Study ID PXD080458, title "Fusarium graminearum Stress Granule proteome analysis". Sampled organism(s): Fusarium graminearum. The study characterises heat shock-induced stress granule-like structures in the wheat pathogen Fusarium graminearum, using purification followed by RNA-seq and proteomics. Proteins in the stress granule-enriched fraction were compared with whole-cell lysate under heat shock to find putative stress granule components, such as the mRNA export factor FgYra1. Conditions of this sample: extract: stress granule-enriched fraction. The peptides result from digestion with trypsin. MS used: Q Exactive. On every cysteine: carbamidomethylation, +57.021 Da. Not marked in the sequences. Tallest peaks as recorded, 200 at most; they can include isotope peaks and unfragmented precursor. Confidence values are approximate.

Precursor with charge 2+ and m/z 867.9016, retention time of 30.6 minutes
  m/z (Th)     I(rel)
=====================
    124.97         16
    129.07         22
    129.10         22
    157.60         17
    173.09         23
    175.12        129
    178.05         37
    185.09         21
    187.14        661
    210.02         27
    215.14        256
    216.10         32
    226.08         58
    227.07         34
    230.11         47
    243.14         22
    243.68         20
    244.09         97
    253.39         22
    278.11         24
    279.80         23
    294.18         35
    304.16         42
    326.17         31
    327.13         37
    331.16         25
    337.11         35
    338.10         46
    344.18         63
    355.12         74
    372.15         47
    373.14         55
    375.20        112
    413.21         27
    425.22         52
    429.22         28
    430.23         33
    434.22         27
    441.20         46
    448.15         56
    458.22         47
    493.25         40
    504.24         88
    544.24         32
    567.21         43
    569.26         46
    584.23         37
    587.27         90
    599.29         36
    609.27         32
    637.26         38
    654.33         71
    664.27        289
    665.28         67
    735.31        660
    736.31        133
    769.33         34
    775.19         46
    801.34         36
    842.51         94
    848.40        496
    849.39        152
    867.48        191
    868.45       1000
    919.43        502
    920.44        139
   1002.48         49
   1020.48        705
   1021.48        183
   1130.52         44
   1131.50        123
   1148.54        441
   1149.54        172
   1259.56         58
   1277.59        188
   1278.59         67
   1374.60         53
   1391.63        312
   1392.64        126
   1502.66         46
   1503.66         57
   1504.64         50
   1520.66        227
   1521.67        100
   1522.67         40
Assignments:
internal TA 173.09
y1 175.12
a2 187.14
b2 215.14
internal EN-CO 216.10
internal EN-H2O 226.08
internal QT 230.11
internal IE 243.14
internal EN 244.09
y2 304.16
b3-H2O 326.17
b3 344.18
internal ENE-H2O 355.12
internal NEQ 372.15
internal ENE 373.14
y3 375.20
b4-NH3 441.20
b4 458.22
y4 504.24
b5-H2O 569.26
b5 587.27
y5 664.27
y5 isotope 665.28
y6 735.31
y6 isotope 736.31
y7 848.40
y8 919.43
y8 isotope 920.44
y9-H2O 1002.48
y9 1020.48
y9 isotope 1021.48
y10 1148.54
y10 isotope 1149.54
y11-H2O 1259.56
y11 1277.59
y11 isotope 1278.59
y12-NH3 1374.60
y12 1391.63
y13-H2O 1502.66
y13-H2O isotope 1503.66
y13 1520.66
y13 isotope 1521.67
y13 2nd isotope 1522.67
Putative peptide: TIENEQTALACEAER [very strong]
Modified residues: only the fixed ones
Calculated monoisotopic mass: 1733.7890 Da
Intensity explained: 71%
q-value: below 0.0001
Protein's organism: Gibberella zeae
Observed mass: 1733.789 Da